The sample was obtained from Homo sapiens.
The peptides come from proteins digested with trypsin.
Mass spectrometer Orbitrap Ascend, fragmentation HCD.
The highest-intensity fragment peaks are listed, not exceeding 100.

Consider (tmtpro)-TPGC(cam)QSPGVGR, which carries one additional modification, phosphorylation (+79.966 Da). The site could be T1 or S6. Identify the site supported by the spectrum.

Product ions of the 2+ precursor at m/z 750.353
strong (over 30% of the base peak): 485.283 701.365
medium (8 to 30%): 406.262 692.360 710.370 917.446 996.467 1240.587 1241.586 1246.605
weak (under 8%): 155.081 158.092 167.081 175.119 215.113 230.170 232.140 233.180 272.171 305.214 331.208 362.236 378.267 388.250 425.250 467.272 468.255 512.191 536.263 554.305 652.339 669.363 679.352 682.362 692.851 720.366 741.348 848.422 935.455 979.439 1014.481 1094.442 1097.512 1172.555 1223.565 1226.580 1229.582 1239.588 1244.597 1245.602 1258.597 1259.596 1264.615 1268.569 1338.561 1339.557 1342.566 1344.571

There is a fit between b1 at 406.262, b4 at 720.366 and y10 at 1094.442 and S6, and none between b1 at 406.262, b4 at 720.366 and y10 at 1094.442 and T1. The modified residue is S6: (tmtpro)-TPGC(cam)QS(ph)PGVGR.

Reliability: 0.99
Marked peaks: 155.081 -> int(PG) | 158.092 -> y1-NH3 | 175.119 -> y1 | 215.113 -> y2-NH3 | 232.140 -> y2 | 305.214 -> whole tag | 331.208 -> y3 | 378.267 -> a1 | 406.262 -> b1 | 468.255 -> y5-NH3 | 485.283 -> y5 | 554.305 -> y6-H3PO4 | 682.362 -> y7-H3PO4 | 701.365 -> parent-H3PO4^2 | 720.366 -> b4 | 741.348 -> parent-H2O^2 | 848.422 -> b5 | 917.446 -> b6-H3PO4 | 996.467 -> y10-H3PO4 | 1094.442 -> y10 | 1268.569 -> b9